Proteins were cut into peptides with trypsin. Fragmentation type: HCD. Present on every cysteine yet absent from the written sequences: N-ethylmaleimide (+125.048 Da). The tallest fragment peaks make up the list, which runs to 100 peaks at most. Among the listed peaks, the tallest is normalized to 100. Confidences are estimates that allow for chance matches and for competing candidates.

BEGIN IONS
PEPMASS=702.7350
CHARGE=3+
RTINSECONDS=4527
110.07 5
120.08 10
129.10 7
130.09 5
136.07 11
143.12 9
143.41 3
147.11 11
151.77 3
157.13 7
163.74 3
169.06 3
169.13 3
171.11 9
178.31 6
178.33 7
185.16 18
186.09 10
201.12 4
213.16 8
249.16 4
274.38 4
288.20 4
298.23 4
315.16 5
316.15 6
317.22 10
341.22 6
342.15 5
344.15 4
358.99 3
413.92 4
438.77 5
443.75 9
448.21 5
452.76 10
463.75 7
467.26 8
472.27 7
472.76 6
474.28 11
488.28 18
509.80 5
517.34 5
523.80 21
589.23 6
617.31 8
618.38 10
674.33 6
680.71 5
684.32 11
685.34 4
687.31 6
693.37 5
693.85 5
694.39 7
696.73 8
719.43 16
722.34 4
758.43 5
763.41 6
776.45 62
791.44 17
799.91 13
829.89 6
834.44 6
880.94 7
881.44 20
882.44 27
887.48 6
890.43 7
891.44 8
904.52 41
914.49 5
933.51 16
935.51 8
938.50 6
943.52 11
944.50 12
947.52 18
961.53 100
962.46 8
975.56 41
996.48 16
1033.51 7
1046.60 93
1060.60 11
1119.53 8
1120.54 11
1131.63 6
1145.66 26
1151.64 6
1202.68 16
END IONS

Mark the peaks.
147.11 y1, 317.22 y3, 517.34 y5, 618.38 y6, 719.43 y7, 776.45 y8, 961.53 y10, 1060.60 y11, 1131.63 y12, 947.52 y19 2+, 213.16 b2, 341.22 b3, 791.44 b7, 904.52 b8, 452.76 b8 2+, 975.56 b9, 488.28 b9 2+, 1046.60 b10, 523.80 b10 2+, 1145.66 b11, 1202.68 b12, 694.39 b14 2+, 129.10 y1-H2O, 130.09 y1-NH3, 758.43 y8-H2O, 887.48 y9-NH3, 443.75 y9-H2O 2+, 943.52 y10-H2O, 944.50 y10-NH3, 472.27 y10-H2O 2+, 472.76 y10-NH3 2+, 938.50 y19-H2O 2+, 185.16 a2, 696.73 prec-H2O 3+, 143.12 int. AV-CO, 171.11 int. AV, 186.09 int. GQ, 201.12 int. SL, 110.07 H immonium

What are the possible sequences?
LVQIEHALAAVGQGTTSLGIK (prob. 99%)